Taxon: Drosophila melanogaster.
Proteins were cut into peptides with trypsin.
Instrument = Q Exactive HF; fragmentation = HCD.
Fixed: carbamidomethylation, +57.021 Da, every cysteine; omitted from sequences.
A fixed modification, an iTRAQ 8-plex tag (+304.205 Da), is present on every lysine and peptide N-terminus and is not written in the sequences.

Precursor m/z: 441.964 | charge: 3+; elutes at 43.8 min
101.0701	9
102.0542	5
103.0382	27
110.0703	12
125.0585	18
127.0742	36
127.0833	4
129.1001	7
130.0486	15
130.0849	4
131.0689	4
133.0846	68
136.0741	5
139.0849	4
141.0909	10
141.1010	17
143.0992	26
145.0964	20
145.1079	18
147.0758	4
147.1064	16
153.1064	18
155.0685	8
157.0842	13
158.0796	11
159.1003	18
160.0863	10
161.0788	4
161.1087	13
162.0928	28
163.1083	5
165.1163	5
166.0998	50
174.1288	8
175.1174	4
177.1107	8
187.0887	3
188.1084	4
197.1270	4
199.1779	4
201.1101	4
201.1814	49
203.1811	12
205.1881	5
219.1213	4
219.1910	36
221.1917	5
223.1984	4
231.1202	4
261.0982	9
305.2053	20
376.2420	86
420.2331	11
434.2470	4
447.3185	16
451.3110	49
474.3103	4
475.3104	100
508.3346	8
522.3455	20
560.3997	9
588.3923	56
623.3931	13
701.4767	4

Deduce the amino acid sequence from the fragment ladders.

Precursor m/z 441.964, charge 3+, neutral mass 1322.870 Da.

y ions in order from the C-terminus, measured from water plus a proton (19.018):
y1 451.3110: +432.2932 = K(+304.21)
y2 522.3455: +71.0345 = A
y3 623.3931: +101.0476 = T
From the last y ion to the intact peptide (MH+): 700.48 = a stretch that the mass alone does not identify

The b ions, taken from the N-terminus, build up from a proton (1.007):
b1 376.2420: +375.2347 = A with the terminal +304.21
b2 475.3104: +99.0684 = V
b3 588.3923: +113.0819 = L/I
b4 701.4767: +113.0844 = L/I
Step from the last b ion to MH+ less water: 604.39 = a stretch that the mass alone does not identify

It matches AVLLTAK, which is 1322.875 Da by calculation. Caveat: nothing in these steps tells L from I.

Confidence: fairly high
Close rivals: AVIITAK | very low
Ions assigned, assuming the first: whole tag at 305.21 | b1 at 376.24 | a2 at 447.32 | y1 at 451.31 | b2 at 475.31 | y2 at 522.35 | a3 at 560.40 | b3 at 588.39 | y3 at 623.39 | b4 at 701.48